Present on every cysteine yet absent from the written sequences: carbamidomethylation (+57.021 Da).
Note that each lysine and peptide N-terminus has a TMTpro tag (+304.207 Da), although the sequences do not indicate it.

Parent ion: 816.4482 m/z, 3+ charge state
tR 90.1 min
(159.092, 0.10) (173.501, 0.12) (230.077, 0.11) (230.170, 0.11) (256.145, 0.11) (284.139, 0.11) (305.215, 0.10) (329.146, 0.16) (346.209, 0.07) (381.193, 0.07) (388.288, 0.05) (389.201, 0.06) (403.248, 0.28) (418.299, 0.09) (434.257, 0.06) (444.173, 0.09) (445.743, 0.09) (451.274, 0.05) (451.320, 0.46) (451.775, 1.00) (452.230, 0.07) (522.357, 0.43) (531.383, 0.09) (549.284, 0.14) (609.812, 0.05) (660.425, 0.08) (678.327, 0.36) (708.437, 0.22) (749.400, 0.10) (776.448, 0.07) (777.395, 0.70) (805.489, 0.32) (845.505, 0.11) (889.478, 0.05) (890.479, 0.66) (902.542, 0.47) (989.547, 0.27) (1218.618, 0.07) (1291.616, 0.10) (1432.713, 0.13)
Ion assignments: 159.092 imm(W), 230.077 internal ND, 256.145 internal PW-28, 284.139 internal PW, 305.215 intact tag, 329.146 internal VND, 346.209 y3-17^2, 381.193 internal PPW, 403.248 y4^2, 434.257 b1, 444.173 internal NDVD, 451.320 y1, 451.775 y5^2, 452.230 internal PPWA, 522.357 y2, 549.284 b2, 678.327 b3, 708.437 y3, 749.400 a4, 777.395 b4, 805.489 y4, 890.479 b5, 902.542 y5, 989.547 b6, 1218.618 b8, 1432.713 b10
Matches: {"EDEVLVNDVDLPPWAK": 0.99}
Modifications: only the fixed ones
Theoretical neutral mass: 2446.3241 Da
Cleavages seen: 13 of 15
Protein's organism: Rattus norvegicus
Residues the ladder does not order: N7-D8, V9-D10

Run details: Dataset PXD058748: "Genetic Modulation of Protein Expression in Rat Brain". In terms of species, the sample is from Rattus norvegicus. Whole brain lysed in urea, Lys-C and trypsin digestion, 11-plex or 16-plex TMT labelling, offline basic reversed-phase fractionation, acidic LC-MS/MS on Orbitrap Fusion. Recorded for this sample: material: whole brain. Proteins were proteolysed with trypsin. Fragment spectra were generated by HCD and measured on Orbitrap Fusion.